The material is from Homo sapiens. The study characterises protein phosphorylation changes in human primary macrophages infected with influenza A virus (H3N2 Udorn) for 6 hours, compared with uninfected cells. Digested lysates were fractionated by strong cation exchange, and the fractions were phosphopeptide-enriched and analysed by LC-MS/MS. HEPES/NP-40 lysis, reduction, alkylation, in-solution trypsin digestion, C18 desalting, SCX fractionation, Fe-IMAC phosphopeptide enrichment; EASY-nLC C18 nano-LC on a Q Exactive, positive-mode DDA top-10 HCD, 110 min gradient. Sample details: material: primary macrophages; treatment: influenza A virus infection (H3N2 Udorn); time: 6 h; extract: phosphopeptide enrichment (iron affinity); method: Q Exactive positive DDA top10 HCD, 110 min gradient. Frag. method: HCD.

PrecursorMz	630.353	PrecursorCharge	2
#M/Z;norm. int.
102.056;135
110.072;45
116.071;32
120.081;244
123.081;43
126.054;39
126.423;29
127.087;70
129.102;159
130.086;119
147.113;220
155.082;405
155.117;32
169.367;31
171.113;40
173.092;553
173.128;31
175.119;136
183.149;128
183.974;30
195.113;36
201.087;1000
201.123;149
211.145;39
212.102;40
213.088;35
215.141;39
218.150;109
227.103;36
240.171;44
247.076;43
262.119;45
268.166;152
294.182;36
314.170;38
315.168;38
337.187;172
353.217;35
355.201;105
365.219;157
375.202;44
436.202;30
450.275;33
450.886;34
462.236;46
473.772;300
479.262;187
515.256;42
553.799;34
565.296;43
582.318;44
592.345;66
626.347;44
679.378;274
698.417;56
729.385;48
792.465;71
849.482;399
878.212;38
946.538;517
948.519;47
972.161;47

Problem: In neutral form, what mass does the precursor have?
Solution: Taking the proton mass 1.00728 off the m/z and then multiplying by 2 gives 1258.691 Da.

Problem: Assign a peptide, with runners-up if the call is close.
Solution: AEIPGLSINFAK
Probability correct: 99%

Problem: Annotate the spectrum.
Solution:
- b_2, 201.087
- a_2, 173.092
- y_9, 946.538
- int. PG, 155.082
- y_8, 849.482
- y_9++, 473.772
- y_6, 679.378
- imm F, 120.081
- y_1, 147.113
- y_4, 479.262
- y_1-H2O, 129.102
- y_3, 365.219
- int. IPG, 268.166
- y_2-NH3, 201.123
- imm E, 102.056
- int. IP-CO, 183.149
- y_1-NH3, 130.086
- y_2, 218.150
- int. PGLS, 355.201
- y_7, 792.465
- int. PG-CO, 127.087
- y_5, 592.345
- y_4-NH3, 462.236
- int. NF, 262.119
- int. INF, 375.202
- int. GL, 171.113
- int. IP, 211.145
- int. SIN, 315.168
- b_3, 314.170

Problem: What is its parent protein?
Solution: Peroxisomal multifunctional enzyme type 2 (HSD17B4, P51659), residues 392 to 403.